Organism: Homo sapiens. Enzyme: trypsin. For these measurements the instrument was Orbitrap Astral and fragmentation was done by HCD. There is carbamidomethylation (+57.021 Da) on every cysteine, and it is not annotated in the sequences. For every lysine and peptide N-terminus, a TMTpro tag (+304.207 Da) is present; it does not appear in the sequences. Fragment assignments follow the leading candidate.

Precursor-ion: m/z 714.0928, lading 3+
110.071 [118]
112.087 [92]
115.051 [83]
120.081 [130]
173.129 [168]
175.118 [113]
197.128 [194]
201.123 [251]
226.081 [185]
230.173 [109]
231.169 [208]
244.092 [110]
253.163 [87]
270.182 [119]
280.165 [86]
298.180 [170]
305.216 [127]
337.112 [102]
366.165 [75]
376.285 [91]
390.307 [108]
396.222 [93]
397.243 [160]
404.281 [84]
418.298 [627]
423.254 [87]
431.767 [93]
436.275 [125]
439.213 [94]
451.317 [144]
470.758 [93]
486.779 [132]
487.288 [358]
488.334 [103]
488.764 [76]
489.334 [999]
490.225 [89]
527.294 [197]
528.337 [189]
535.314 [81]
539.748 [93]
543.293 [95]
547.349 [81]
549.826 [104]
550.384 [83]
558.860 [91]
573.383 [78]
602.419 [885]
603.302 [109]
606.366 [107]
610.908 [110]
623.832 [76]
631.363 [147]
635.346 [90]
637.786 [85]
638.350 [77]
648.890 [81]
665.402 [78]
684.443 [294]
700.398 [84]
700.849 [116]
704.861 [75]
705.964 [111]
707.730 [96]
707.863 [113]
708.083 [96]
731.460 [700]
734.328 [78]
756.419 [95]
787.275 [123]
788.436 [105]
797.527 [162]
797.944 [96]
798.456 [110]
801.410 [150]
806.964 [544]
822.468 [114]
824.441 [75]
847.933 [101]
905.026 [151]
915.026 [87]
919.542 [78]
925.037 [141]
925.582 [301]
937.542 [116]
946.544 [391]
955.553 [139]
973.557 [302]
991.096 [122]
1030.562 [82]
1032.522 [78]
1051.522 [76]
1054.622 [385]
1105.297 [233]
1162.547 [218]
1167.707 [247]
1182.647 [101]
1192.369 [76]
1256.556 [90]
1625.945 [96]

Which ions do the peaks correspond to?
112.087 [imm. R-17], 173.129 [internal VT-28], 197.128 [internal PV], 201.123 [internal VT], 226.081 [internal EN-18], 231.169 [y2], 244.092 [internal EN], 390.307 [a1], 397.243 [internal PVTV], 418.298 [b1], 489.334 [b2], 527.294 [internal EQLR], 528.337 [y5], 602.419 [b3], 684.443 [y6], 708.083 [prec-18^3], 731.460 [b4], 797.527 [y7], 798.456 [b11-17^2], 806.964 [b11^2], 905.026 [b13^2], 925.582 [y8], 946.544 [b14-18^2], 955.553 [b14^2], 973.557 [b6], 1054.622 [y9], 1167.707 [y10]

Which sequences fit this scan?
IALENQLEQLRPVTVL
Conf.: very high

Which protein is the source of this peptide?
RalBP1-associated Eps domain-containing protein 2 (REPS2, Q8NFH8), residues 645 to 660.

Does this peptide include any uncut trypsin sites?
None were missed.